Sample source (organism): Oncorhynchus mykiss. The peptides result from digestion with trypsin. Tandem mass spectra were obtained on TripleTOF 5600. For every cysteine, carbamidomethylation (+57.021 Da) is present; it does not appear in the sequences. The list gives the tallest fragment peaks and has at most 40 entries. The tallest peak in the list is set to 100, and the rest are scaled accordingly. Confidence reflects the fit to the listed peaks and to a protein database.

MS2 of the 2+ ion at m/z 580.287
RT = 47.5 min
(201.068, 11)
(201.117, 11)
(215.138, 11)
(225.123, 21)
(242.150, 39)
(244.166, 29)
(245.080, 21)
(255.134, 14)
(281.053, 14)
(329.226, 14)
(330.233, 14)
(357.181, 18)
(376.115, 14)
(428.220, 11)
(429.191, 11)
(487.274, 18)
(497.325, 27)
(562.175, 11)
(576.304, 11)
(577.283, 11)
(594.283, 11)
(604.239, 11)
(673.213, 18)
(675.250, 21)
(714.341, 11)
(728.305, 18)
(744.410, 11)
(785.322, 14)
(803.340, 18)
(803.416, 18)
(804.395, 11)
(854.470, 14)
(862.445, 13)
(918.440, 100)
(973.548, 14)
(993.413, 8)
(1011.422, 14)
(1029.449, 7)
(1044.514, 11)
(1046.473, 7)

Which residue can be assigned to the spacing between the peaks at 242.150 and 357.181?
gap=115.031; residue=aspartate (D); residue mass=115.027

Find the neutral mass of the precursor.
1158.559 Da, which is the difference m/z − 1.00728 multiplied by 2.

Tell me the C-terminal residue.
Proline, symbol P.

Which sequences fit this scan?
LQDAMDELKP (prob. 0.99)

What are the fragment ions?
ion	m/z
y2	244.166
y7	803.416
y8	918.440
y9	1046.473
b2	242.150
b3	357.181
b4	428.220
b7	803.340
b9	1044.514
y6-H2O	714.341
y9-NH3	1029.449
b2-NH3	225.123
b7-H2O	785.322
int(DE)	245.080

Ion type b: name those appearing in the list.
b2, b3, b4, b7 and b9.

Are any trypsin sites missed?
None.

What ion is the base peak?
Peak m/z 918.440 -> y8: the last 8 residues (DAMDELKP), charge 1+.

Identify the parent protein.
IF rod domain-containing protein (krt18b, A0A8C7UKC0), residues 411 to 420 (not unique: other genes encoding it, 1).